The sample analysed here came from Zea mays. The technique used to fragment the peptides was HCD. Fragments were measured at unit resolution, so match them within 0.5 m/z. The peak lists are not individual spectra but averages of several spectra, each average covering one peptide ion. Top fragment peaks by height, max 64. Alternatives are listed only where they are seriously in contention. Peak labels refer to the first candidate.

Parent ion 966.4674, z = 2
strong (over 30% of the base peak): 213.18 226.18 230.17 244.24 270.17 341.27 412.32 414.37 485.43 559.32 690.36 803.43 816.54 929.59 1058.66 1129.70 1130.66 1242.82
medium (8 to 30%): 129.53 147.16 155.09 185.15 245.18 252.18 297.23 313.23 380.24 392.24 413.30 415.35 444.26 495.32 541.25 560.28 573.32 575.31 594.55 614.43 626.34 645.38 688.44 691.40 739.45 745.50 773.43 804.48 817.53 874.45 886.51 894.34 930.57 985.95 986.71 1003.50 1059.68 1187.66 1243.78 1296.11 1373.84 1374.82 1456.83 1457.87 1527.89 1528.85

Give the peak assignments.
147.16,y1
185.15,a2
213.18,b2
226.18,y2-H2O
244.24,y2
252.18,b3-H2O
270.17,b3
313.23,a4
341.27,b4
412.32,b5
413.30,b5 13C
414.37,y4
485.43,y5
541.25,b6-H2O
559.32,b6
560.28,b6 13C
614.43,y6
690.36,b7
691.40,b7 13C
745.50,y7
803.43,b8
804.48,b8 13C
816.54,y8
817.53,y8 13C
874.45,b9
929.59,y9
930.57,y9 13C
1003.50,b10
1058.66,y10
1059.68,y10 13C
1129.70,y11
1130.66,y11 13C
1187.66,b12
1242.82,y12
1243.78,y12 13C
1373.84,y13
1374.82,y13 13C

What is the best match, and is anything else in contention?
DPGAAM[Oxidation]MLAELAMEAGLPK
How sure: firm, 99%

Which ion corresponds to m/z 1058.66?
m/z 1058.66 is labelled y10, which refers to the last 10 residues (ELAMEAGLPK), charge 1+.

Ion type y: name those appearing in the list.
y1, y2, y4, y5, y6, y7, y8, y9, y10, y11, y12 and y13.

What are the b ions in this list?
b2, b3, b4, b5, b6, b7, b8, b9, b10 and b12.